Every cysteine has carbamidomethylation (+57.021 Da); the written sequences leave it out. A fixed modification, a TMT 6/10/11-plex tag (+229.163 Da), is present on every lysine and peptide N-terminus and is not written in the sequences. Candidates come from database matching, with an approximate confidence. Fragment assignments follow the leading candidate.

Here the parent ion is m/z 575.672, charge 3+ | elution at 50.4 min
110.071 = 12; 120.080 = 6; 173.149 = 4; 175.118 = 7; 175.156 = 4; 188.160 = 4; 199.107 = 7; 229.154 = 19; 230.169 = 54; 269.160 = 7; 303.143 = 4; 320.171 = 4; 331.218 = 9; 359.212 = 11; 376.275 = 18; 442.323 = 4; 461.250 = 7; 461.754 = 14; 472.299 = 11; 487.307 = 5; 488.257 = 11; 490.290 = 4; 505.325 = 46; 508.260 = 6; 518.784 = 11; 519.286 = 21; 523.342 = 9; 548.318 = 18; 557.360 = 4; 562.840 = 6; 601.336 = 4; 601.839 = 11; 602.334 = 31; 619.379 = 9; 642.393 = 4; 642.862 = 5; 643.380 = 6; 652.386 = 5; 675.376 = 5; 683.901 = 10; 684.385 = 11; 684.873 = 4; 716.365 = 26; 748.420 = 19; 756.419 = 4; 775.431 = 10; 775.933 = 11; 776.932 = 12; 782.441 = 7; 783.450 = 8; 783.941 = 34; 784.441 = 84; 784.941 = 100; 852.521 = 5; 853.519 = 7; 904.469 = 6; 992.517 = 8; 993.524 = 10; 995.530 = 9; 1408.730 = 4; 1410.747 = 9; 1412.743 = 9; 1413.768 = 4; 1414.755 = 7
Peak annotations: 230.169 (tag ion), 505.325 (y4(2+)), 602.334 (int(DKE)), 716.365 (b4), 376.275 (y1), 601.839 (b6(2+)), 359.212 (b1), 488.257 (b2), 683.901 (y7(2+)), 523.342 (y2), 619.379 (y6(2+)), 331.218 (a1), 120.080 (imm F), 562.840 (y5(2+)), 652.386 (y3), 675.376 (b7(2+)), 601.336 (b3)
Possible identities:
1) EELDKEFK [99%]
Molecular formula: C70[13C]12H132N13[15N]3O23
Explained intensity: 32%
Backbone bonds with an ion: 7 of 7
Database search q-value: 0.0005
Measured neutral mass: 1723.994 Da
Order taken from the database: none

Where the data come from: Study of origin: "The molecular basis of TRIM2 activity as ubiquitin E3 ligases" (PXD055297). The study's record names Homo sapiens and Mus musculus. Sample details: method: TMT isobaric labelling, high pH reversed-phase fractionation, nanoLC-MS/MS DDA; fraction: fraction 10. Digested with trypsin. The technique used to fragment the peptides was HCD.